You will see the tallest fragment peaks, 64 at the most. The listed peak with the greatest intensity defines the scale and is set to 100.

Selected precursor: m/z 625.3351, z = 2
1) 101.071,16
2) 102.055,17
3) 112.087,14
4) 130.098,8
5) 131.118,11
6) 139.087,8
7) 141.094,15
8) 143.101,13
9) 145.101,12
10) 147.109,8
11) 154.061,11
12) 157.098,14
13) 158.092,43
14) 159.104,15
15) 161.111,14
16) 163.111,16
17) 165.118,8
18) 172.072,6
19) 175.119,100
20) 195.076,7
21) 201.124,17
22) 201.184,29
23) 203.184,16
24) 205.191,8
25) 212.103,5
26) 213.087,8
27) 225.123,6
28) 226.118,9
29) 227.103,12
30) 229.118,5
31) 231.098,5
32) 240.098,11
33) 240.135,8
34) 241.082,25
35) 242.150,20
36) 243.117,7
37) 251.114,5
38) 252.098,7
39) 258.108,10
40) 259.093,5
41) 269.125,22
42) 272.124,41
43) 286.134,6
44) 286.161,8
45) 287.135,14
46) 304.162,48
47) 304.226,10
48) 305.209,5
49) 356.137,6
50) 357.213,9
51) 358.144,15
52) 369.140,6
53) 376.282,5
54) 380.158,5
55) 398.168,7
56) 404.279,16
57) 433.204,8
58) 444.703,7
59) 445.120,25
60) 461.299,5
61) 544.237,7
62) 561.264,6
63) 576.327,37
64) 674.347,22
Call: [iTRAQ8plex]-VGDLQEER [very high]
Elemental formula: C45[13C]7H88N15[15N]O19 | Theoretical neutral mass: 1248.6617 Da | Precursor error: -4.8 ppm | Matched intensity: 40% | Backbone bonds with an ion: 7 of 7 | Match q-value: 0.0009
Annotation: Q immonium at 101.071 | E immonium at 102.055 | R-17 immonium at 112.087 | y1-17 at 158.092 | y1 at 175.119 | internal GDL at 286.134 | y2-17 at 287.135 | y2 at 304.162 | whole tag at 305.209 | a1 at 376.282 | b1 at 404.279 | y3 at 433.204 | b2 at 461.299 | y4-17 at 544.237 | y4 at 561.264 | b3 at 576.327 | y5 at 674.347

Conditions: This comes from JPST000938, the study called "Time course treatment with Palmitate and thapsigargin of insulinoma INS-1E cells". The sample is from Rattus rattus. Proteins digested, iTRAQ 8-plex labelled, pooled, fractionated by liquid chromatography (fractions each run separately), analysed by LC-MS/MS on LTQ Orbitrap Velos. Recorded for this sample: material: INS-1E insulinoma cells; strain: INS-1E. Digestion: trypsin. Instrument: LTQ Orbitrap Velos; fragmentation: HCD.